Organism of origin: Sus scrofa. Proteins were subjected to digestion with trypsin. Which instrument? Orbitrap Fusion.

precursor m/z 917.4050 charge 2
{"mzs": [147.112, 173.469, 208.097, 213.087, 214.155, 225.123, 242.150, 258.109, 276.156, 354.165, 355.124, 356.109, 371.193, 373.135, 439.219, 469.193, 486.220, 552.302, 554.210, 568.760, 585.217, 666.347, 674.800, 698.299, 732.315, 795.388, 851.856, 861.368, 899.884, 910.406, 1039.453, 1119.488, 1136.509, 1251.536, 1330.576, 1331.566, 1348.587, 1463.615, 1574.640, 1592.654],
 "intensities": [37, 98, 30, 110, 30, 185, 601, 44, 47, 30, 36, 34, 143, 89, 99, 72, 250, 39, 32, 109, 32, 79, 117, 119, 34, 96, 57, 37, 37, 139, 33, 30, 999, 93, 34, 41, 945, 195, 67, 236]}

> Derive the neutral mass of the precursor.
Computed: 1832.795 Da. Method: (m/z − 1.00728) × 2.

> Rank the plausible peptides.
* LQEDPDPEDENLYEK | 0.99

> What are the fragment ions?
- 147.112: y1
- 213.087: internal DP
- 214.155: a2
- 225.123: b2-NH3
- 242.150: b2
- 258.109: internal QE
- 276.156: y2
- 354.165: b3-NH3
- 355.124: internal QED-H2O
- 371.193: b3
- 373.135: internal QED
- 439.219: y3
- 469.193: b4-NH3
- 486.220: b4
- 552.302: y4
- 554.210: internal PDPED
- 568.760: y9++
- 585.217: internal PEDEN
- 666.347: y5
- 674.800: y11++
- 698.299: b6
- 732.315: y12++
- 795.388: y6
- 851.856: y14-H2O++
- 910.406: y7
- 1039.453: y8
- 1119.488: y9-NH3
- 1136.509: y9
- 1251.536: y10
- 1330.576: y11-H2O
- 1331.566: y11-NH3
- 1348.587: y11
- 1463.615: y12
- 1574.640: y13-H2O
- 1592.654: y13

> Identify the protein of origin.
NADH dehydrogenase [ubiquinone] 1 beta subcomplex subunit 11, mitochondrial (NDUFB11, A0A8D0MYP2), residues 55 to 69.

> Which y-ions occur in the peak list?
y1, y2, y3, y4, y5, y6, y7, y8, y9, y10, y11, y12 and y13.

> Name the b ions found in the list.
b2, b3, b4 and b6.